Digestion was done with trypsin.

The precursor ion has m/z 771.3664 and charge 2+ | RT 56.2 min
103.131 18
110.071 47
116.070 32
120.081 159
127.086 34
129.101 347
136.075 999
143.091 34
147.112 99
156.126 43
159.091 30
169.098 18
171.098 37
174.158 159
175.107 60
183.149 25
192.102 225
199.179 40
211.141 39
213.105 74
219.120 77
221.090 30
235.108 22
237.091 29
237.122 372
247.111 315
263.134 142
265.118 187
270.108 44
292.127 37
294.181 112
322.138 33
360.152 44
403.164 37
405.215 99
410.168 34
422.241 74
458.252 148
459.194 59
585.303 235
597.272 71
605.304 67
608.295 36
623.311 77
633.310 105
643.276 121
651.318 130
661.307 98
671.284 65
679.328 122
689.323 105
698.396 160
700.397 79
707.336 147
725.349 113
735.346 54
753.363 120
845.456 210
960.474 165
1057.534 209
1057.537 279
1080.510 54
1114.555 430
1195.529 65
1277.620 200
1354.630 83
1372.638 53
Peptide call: YTYGPDFLYQFK
Reliability: secure
Mods: none
Error: -3.6 ppm
Share of listed intensity explained: 55%
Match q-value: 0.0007
Neutral mass: 1540.718 Da
Peak assignments:
y1	147.11
y2	294.18
y3	422.24
y4	585.30
y6	845.46
y7	960.47
y8	1057.53
y9	1114.56
y10	1277.62
b2	265.12
y1-18	129.10
y3-17	405.22
b2-18	247.11
b3-18	410.17
a2	237.12
internal YG	221.09
internal GPD	270.11
internal YQ	292.13
internal TYG	322.14
internal PDF	360.15
Imm-F	120.08
Imm-Y	136.08